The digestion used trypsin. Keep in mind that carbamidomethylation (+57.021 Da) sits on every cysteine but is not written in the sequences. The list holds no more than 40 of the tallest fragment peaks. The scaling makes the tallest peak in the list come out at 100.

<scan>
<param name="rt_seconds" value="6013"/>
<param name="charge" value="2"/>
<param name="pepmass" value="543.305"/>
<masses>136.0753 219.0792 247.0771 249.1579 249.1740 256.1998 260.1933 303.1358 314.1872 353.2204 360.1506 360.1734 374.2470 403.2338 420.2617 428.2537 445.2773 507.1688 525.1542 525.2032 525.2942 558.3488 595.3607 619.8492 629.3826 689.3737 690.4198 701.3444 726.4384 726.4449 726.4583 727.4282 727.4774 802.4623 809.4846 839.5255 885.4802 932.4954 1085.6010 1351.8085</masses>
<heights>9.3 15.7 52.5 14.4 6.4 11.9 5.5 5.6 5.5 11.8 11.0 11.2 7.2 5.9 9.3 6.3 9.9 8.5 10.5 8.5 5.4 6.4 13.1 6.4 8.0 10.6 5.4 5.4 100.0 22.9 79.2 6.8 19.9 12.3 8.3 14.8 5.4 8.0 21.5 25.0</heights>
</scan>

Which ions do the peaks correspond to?
260.1933  y2 +KI
374.2470  y3 +N
445.2773  y4 +A
726.4449  y7 +PAI
839.5255  y8 +I
247.0771  b2 +DM
428.2537  y4-NH3
219.0792  a2
1085.6010  parent

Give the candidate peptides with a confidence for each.
DMIPAIANKI
Confidence: 0.99

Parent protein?
Globin-3 (D915_003344, A0A2H1CJ88), residues 140 to 149; the same sequence is also encoded elsewhere (other genes: 1).

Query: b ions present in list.
b2.

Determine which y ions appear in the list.
y2, y3, y4, y7 and y8.